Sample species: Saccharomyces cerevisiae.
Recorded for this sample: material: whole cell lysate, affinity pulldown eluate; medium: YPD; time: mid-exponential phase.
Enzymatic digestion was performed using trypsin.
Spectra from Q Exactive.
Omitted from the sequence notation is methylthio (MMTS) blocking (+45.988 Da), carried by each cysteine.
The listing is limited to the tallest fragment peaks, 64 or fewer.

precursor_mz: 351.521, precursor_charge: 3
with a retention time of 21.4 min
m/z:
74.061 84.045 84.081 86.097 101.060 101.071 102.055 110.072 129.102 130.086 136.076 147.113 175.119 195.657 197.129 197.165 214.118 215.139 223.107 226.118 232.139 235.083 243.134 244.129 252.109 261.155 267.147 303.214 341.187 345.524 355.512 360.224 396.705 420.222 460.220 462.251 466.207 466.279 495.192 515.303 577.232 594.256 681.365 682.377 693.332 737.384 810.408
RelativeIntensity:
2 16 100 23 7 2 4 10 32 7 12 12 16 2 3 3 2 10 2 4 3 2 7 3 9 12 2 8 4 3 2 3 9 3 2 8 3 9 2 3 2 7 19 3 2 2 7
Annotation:
| m/z | ion |
|---|---|
| 147.113 | y1 |
| 74.061 | y1(2+) |
| 261.155 | y2 |
| 360.224 | y3 |
| 420.222 | y7(2+) |
| 214.118 | b2 |
| 466.207 | b4 |
| 594.256 | b5 |
| 693.332 | b6 |
| 396.705 | b7(2+) |
| 129.102 | y1-H2O |
| 130.086 | y1-NH3 |
| 244.129 | y2-NH3 |
| 577.232 | b5-NH3 |
| 345.524 | precursor-H2O(3+) |
| 84.045 | immonium Q-NH3 |
| 84.081 | immonium K-NH3 |
| 101.071 | immonium Q |
| 110.072 | immonium H |
Possible peptides:
- VNHDQVVNK (confidence 99%)
Modifications: none | Calculated monoisotopic mass: 1051.5411 Da | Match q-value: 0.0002 | Protein match: tRNA (uracil-O(2)-)-methyltransferase (TRM44, Q02648) | Species: Saccharomyces cerevisiae | Neutral mass: 1051.541 Da | Order not shown by the fragments: V1-N2, H3-D4